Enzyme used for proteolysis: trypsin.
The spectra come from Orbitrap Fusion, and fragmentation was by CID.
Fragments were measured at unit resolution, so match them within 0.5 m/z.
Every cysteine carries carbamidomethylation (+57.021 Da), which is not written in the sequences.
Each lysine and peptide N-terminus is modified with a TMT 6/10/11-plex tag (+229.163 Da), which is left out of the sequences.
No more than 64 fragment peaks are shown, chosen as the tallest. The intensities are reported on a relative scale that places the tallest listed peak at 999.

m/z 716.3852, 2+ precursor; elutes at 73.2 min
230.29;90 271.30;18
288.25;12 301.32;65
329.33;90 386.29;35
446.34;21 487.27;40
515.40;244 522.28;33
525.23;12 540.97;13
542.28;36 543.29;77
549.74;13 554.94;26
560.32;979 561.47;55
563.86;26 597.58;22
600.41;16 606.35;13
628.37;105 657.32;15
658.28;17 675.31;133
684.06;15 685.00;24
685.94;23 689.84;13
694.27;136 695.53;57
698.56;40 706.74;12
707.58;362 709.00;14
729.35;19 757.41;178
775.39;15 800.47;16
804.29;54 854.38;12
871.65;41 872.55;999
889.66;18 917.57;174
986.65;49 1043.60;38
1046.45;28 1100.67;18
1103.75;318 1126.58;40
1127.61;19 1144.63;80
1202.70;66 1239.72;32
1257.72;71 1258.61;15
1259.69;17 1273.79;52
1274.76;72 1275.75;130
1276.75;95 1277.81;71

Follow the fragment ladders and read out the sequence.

Precursor at m/z 716.3852 and 2+, hence neutral mass 1430.756 Da.

For the y series, read from the C-terminus and start from water plus a proton (19.018):
y2 288.25: +269.23 = possibly L/I + R
y4 446.34: +158.09 = possibly A + S, or G + T
y5 560.32: +113.98 = N
y6 675.31: +114.99 = D
y7 804.29: +128.98 = E
y8 917.57: +113.28 = L/I
y9 1046.45: +128.88 = E
y10 1103.75: +57.30 = G
End of the y ladder to MH+: 328.01 = V with the terminal +229.16

b series, read from the N-terminus, beginning at a proton (1.007):
b1 329.33: +328.32 = V with the terminal +229.16
b2 386.29: +56.96 = G
b3 515.40: +129.11 = E
b4 628.37: +112.97 = L/I
b5 757.41: +129.04 = E
b6 872.55: +115.14 = D
b7 986.65: +114.10 = N
b8 1043.60: +56.95 = G
b9 1144.63: +101.03 = T
b10 1257.72: +113.09 = L/I
Interval from the last b ion to the full peptide (MH+ less H2O): 156.03 = R

Peptide match VGEIEDNGTIR; calc. mass 1430.757 Da. Caveat: nothing in these steps tells L from I.

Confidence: 99%
Annotated peaks:
288.25	y2
446.34	y4
560.32	y5
675.31	y6
804.29	y7
917.57	y8
1046.45	y9
1103.75	y10
329.33	b1
386.29	b2
515.40	b3
628.37	b4
757.41	b5
872.55	b6
986.65	b7
1043.60	b8
1144.63	b9
1257.72	b10
542.28	y5-H2O
1126.58	b9-H2O
1239.72	b10-H2O
301.32	a1
487.27	a3
707.58	parent-H2O++
561.47	y5 isotope
1258.61	b10 isotope